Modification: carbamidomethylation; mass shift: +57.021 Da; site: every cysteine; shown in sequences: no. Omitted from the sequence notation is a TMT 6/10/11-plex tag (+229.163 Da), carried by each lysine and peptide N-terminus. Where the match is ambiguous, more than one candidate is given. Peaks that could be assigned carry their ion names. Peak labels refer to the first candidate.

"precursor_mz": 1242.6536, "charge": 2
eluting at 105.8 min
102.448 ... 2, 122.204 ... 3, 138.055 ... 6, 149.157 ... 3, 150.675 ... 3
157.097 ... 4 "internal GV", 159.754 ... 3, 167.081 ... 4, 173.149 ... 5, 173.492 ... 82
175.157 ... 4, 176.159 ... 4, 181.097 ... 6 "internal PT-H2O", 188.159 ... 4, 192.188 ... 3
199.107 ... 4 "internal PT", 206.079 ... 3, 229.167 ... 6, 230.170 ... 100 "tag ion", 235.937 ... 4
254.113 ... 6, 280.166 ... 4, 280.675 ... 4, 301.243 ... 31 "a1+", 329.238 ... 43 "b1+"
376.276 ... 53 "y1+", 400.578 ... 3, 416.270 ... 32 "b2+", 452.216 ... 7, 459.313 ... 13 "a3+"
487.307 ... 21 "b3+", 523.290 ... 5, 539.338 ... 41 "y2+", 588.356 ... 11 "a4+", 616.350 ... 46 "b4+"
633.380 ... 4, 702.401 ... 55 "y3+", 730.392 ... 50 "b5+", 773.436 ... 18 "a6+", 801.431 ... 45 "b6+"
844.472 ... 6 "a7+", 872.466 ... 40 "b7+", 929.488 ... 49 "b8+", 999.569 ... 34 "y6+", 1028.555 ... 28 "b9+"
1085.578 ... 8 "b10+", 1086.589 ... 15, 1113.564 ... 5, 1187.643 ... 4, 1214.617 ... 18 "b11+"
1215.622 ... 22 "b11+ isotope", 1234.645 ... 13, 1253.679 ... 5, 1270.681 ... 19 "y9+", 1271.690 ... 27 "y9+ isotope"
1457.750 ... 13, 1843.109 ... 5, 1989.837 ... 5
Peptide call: VSAENAAGVGEPSSPTVYYK
Estimated probability: 0.99
Other possibilities: none
Theoretical neutral mass: 2483.2950 Da
Precursor error: -0.9 ppm
Cleavages seen: 15 of 19
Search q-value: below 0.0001
Residues the ladder does not order: P12-S14, P15-V17

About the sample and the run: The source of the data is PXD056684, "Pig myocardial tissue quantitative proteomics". The sample analysed here came from Sus scrofa domesticus. Sample conditions: strain: Large White; material: myocardial tissue. Proteolysis was carried out with trypsin. Instrument and fragmentation method: Orbitrap Fusion, HCD.